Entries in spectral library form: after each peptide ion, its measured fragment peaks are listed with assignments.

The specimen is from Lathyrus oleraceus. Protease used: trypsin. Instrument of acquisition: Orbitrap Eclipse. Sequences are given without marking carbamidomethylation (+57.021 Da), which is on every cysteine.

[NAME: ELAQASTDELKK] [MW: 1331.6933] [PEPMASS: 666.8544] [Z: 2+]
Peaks
129.102 <93> y1-H2O, 147.112 <101> y1, 175.118 <49>, 181.060 <113>, 183.076 <66>, 197.128 <144>
200.103 <228> int AQ, 215.139 <665> a2, 225.123 <91> b2-H2O, 243.134 <254> b2, 262.085 <74>, 268.166 <65>
271.140 <64> int AQA, 275.208 <127> y2, 296.161 <141> b3-H2O, 313.188 <154> int LAQ, 314.171 <90> b3, 331.199 <51>
338.182 <245>, 388.292 <73> y3, 410.247 <60>, 410.745 <89>, 424.221 <141> b4-H2O, 433.155 <45> int STDE
442.228 <74> b4, 486.182 <58>, 495.258 <84> b5-H2O, 501.268 <100> y9-H2O++, 501.761 <192> y9-NH3++, 510.271 <75> y9++
513.267 <61> b5, 517.336 <108> y4, 528.273 <129>, 545.791 <329> y10++, 564.951 <113>, 582.253 <91>
584.729 <45>, 602.332 <96> y11++, 617.286 <55>, 626.250 <51>, 632.362 <59> y5, 649.336 <80>
657.850 <429> parent-H2O++, 668.856 <122>, 669.361 <179>, 681.321 <73>, 723.434 <47>, 733.410 <117> y6
764.370 <44>, 819.487 <77>, 820.447 <751> y7, 821.487 <82>, 828.355 <59>, 873.463 <59> y8-H2O
879.386 <68>, 891.478 <999> y8, 943.382 <102>, 1001.530 <104> y9-H2O, 1002.512 <231> y9-NH3, 1007.443 <64>
1019.538 <348> y9, 1055.542 <58>, 1071.450 <117>, 1090.573 <533> y10
Probability correct: 0.99

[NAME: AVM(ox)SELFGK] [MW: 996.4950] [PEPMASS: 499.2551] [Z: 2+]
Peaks
84.044 <80> immonium E-H2O, 84.080 <309> immonium K-NH3, 86.096 <471> immonium L/I, 102.055 <72> immonium E, 119.049 <56>, 120.080 <127> immonium F
129.102 <831> y1-H2O, 130.086 <66> y1-NH3, 136.075 <999>, 143.118 <773> a2, 147.113 <101> y1, 152.070 <58>
166.086 <76>, 171.113 <154> b2, 175.119 <145>, 185.165 <54>, 186.124 <130> y2-H2O, 197.128 <113>
201.123 <76>, 204.134 <182> y2, 215.139 <114>, 235.075 <71>, 242.015 <58>, 249.160 <425>
255.976 <225>, 275.106 <57>, 297.156 <100>, 318.148 <60> b3, 330.166 <62> int SEL, 333.188 <81>
344.145 <80>, 351.202 <240> y3, 364.117 <62> int M(ox)SE, 382.203 <87> y7-CH4SO++, 413.193 <70>, 414.197 <75> y7++
463.737 <61> y8++, 464.287 <142> y4, 477.204 <54> int M(ox)SEL, 481.756 <112>, 496.251 <121>, 510.266 <148>
524.282 <108>, 526.273 <127>, 527.274 <143>, 558.794 <255>, 578.327 <174>, 593.305 <796>
601.283 <91>, 614.310 <105>, 625.341 <71>, 626.343 <112>, 642.374 <75>, 680.361 <382> y6
698.302 <57>, 699.889 <60>, 755.380 <168>, 763.397 <324> y7-CH4SO, 778.419 <98>, 782.417 <116>
827.395 <403> y7, 865.451 <70>, 869.448 <55>, 884.398 <55>
Probability correct: 0.99

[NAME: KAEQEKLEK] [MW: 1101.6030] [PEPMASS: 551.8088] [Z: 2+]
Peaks
84.080 <782> immonium K-NH3, 123.912 <37>, 129.101 <999> y1-H2O, 130.085 <147> y1-NH3, 139.724 <37>, 147.112 <242> y1
175.119 <50>, 183.113 <48> b2-NH3, 195.113 <50>, 200.139 <76> b2, 213.122 <38>, 240.134 <68>
258.110 <47> int EQ, 258.145 <160> y2-H2O, 276.155 <152> y2, 311.172 <56> b3-H2O, 329.180 <48> b3, 341.907 <46>
389.239 <101> y3, 445.387 <50>, 457.728 <42>, 458.193 <49>, 464.757 <55>, 478.755 <110> b8++
487.761 <260> y8++, 490.443 <61>, 517.337 <121> y4, 533.795 <91>, 534.282 <82>, 540.330 <60>
542.794 <596>, 543.293 <748> parent-NH3++, 574.484 <68>, 586.286 <128> b5, 610.316 <53>, 628.340 <44>
646.380 <110> y5, 699.366 <111>, 714.378 <137> b6, 756.422 <72> y6-H2O, 757.386 <67>, 774.435 <140> y6
809.449 <57> b7-H2O, 827.462 <114> b7, 828.414 <75>, 885.467 <74> y7-H2O, 903.480 <293> y7, 939.477 <47> b8-NH3
956.507 <270> b8, 974.514 <653> y8
Probability correct: 0.99

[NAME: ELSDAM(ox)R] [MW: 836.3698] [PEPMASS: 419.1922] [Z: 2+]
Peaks
84.044 <158> immonium E-H2O, 84.081 <27>, 86.096 <267> immonium L/I, 100.087 <23>, 102.055 <73> a1, 113.071 <29>
115.050 <25>, 122.081 <42>, 129.066 <77>, 129.102 <52>, 141.066 <53>, 157.061 <92>
158.092 <28> y1-NH3, 170.117 <30>, 173.056 <28>, 175.071 <74> int SD-CO, 175.119 <180> y1, 183.149 <23>
197.128 <737>, 203.066 <102> int SD, 215.139 <682> a2, 225.123 <131> b2-H2O, 226.155 <36>, 241.130 <29>
243.134 <38> b2, 257.124 <27>, 258.156 <84> y2-CH4SO, 267.097 <20>, 274.104 <25> int SDA, 289.124 <32> y5-H2O++
297.690 <44>, 298.130 <34> y5++, 305.128 <18> y2-NH3, 312.158 <69> b3-H2O, 314.653 <24>, 322.154 <108> y2
329.193 <447> y3-CH4SO, 337.187 <30>, 360.177 <38>, 363.167 <41>, 369.225 <77>, 393.192 <473> y3
403.175 <19>, 409.173 <50>, 417.196 <19>, 426.209 <23>, 427.185 <49> b4-H2O, 444.220 <306> y4-CH4SO
490.208 <39> y4-H2O, 491.239 <20>, 494.272 <25>, 504.228 <60>, 508.218 <291> y4, 513.242 <72>
514.226 <23>, 531.252 <999> y5-CH4SO, 541.235 <18>, 577.240 <56> y5-H2O, 594.372 <71>, 595.250 <571> y5
605.234 <30>, 628.298 <34>, 644.335 <46> y6-CH4SO, 708.334 <16> y6
Probability correct: 0.99

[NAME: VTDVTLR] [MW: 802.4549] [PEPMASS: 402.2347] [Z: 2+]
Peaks
72.081 <489> immonium V, 74.060 <79> immonium T, 83.060 <29>, 84.044 <33>, 84.081 <58>, 86.096 <190> immonium L/I
100.076 <87>, 110.060 <31>, 111.091 <36>, 127.086 <29>, 128.107 <306>, 129.102 <54>
130.086 <33>, 138.091 <69>, 141.102 <87>, 143.118 <42>, 145.097 <95>, 147.113 <37>
155.081 <40>, 155.118 <49>, 157.133 <39>, 158.092 <51> y1-NH3, 169.097 <55>, 171.077 <40>
173.092 <42>, 173.128 <409> a2, 175.119 <394> y1, 183.113 <52> b2-H2O, 185.165 <48>, 187.108 <71>
187.144 <70> int TL-CO, 189.087 <44> int TD-CO, 199.107 <26>, 200.110 <27>, 201.123 <173> b2, 215.139 <91> int TL
217.082 <67> int TD, 233.150 <41>, 246.181 <27>, 270.108 <36>, 270.144 <26>, 271.147 <38>
271.177 <95> y2-NH3, 273.119 <32>, 288.203 <68> y2, 290.146 <38>, 298.140 <99> b3-H2O, 316.151 <104> b3
331.205 <129>, 372.224 <99> y3-NH3, 389.251 <236> y3, 488.319 <615> y4, 516.314 <152>, 586.319 <37> y5-NH3
591.301 <38>, 603.345 <999> y5, 619.305 <46>, 631.340 <231>, 633.357 <30>, 660.368 <56>
686.381 <65> y6-H2O, 704.392 <711> y6, 714.377 <73>, 732.385 <30>
Probability correct: 0.99